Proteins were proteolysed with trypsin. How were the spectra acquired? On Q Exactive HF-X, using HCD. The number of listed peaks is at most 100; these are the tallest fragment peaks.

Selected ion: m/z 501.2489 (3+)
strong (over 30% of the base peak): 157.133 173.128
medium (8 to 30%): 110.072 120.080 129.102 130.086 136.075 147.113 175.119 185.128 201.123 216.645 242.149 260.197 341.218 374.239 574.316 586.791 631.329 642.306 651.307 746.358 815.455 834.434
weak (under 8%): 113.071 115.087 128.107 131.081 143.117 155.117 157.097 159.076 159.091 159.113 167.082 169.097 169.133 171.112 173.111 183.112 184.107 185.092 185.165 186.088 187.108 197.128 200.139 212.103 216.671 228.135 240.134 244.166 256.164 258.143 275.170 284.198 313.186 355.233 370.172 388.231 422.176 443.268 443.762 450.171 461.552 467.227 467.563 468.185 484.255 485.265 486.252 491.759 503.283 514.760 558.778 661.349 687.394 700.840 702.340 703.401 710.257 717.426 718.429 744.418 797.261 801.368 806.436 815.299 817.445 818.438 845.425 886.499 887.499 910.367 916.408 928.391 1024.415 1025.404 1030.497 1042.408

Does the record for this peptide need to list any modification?
None to report.

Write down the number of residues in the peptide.
Length: 14 residues.

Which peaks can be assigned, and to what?
y1 +K at 147.113 | y2 +I at 260.197 | y3 +N at 374.239 | y4++ +I at 244.166 | y6 +ES at 703.401 | y7 +M at 834.434 | y8++ +H at 486.252 | y9++ +G at 514.760 | y11++ +GS at 586.791 | y12++ +E at 651.307 | y13++ +V at 700.840 | y13+++ at 467.563 | b2 +TV at 201.123 | b9 at 928.391 | y1-H2O at 129.102 | y1-NH3 at 130.086 | y12-H2O++ at 642.306 | b2-H2O at 183.112 | b9-H2O at 910.367 | a2 at 173.128 | internal-INI at 341.218 | H immonium at 110.072

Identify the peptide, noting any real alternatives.
1. TVEGSGHMESINIK, probability 99%